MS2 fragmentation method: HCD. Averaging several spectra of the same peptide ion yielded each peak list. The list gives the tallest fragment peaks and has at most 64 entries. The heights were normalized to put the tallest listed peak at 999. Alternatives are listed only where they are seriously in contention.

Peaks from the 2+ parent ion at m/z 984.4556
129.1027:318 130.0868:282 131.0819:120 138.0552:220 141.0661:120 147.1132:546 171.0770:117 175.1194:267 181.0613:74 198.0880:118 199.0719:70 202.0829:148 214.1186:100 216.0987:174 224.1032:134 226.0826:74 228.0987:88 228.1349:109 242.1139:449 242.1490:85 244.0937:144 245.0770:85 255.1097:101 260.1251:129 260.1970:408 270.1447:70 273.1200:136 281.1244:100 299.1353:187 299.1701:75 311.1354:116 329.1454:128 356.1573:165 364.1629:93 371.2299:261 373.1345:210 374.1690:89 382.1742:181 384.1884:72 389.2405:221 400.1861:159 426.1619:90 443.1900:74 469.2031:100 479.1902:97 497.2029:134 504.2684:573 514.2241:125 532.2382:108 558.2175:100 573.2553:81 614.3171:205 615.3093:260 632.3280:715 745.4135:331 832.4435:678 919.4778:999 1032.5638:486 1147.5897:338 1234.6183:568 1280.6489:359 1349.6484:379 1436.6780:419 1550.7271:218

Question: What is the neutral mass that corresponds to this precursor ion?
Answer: 1966.897 Da [(m/z − 1.00728) × 2].

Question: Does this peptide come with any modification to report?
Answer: None.

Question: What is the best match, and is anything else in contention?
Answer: ASTGTNSDSDLSSIQDEIK
Posterior probability: 99%
Could also be: -

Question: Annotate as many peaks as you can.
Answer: {"129.1027": "y1-18", "130.0868": "y1-17", "131.0819": "a2", "141.0661": "b2-18", "147.1132": "y1", "198.0880": "int. TN-18", "202.0829": "int. NS", "216.0987": "int. TN", "242.1139": "b3-18", "242.1490": "int. IQ", "244.0937": "int. QD", "245.0770": "int. DE", "255.1097": "int. GTN-18", "260.1251": "b3", "260.1970": "y2", "273.1200": "int. GTN", "299.1353": "b4-18", "371.2299": "y3-18", "373.1345": "int. QDE", "374.1690": "int. TGTN", "389.2405": "y3", "400.1861": "b5-18", "504.2684": "y4", "514.2241": "b6-18", "532.2382": "b6", "614.3171": "y5-18", "632.3280": "y5", "745.4135": "y6", "832.4435": "y7", "919.4778": "y8", "1032.5638": "y9", "1147.5897": "y10", "1234.6183": "y11", "1349.6484": "y12", "1436.6780": "y13", "1550.7271": "y14"}

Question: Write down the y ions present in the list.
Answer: y1, y2, y3, y4, y5, y6, y7, y8, y9, y10, y11, y12, y13 and y14.